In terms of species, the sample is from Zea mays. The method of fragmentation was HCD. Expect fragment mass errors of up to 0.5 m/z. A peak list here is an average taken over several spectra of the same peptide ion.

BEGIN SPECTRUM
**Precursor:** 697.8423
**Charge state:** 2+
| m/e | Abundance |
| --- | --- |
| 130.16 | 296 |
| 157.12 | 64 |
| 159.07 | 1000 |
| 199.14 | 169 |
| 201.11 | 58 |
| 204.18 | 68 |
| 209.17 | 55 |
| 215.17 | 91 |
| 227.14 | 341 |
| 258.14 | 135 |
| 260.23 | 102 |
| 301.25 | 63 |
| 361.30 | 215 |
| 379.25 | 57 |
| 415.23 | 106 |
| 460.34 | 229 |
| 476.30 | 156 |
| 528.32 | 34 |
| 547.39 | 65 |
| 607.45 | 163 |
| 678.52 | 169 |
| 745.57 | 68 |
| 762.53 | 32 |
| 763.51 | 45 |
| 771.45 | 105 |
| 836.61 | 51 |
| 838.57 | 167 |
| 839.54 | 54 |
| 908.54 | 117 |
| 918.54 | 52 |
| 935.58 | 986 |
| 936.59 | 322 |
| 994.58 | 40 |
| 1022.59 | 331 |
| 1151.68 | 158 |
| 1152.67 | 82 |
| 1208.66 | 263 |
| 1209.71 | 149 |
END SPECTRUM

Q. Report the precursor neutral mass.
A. In daltons, 1393.670, from (m/z − 1.00728) × 2.

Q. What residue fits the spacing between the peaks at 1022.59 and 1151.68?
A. The residue matching the gap of 129.09 is glutamate (E), residue mass 129.04.

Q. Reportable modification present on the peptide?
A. Yes, as follows: carbamidomethylation on C6.

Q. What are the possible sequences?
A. WGESPC[+57.0215]AFVTLK
Certainty: near certain

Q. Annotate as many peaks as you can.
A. 260.23 (y2) | 361.30 (y3) | 607.45 (y5) | 678.52 (y6) | 838.57 (y7) | 935.58 (y8) | 1022.59 (y9) | 1151.68 (y10) | 1208.66 (y11) | 130.16 (y1-NH3) | 918.54 (y8-NH3) | 460.34 (y4 or b4) | 839.54 (y7 13C) | 936.59 (y8 13C) | 1152.67 (y10 13C) | 1209.71 (y11 13C)

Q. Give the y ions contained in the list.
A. y2, y3, y5, y6, y7, y8, y9, y10 and y11.

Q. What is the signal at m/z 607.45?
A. The peak at m/z 607.45 is y5: the last 5 residues (FVTLK), charge 1+.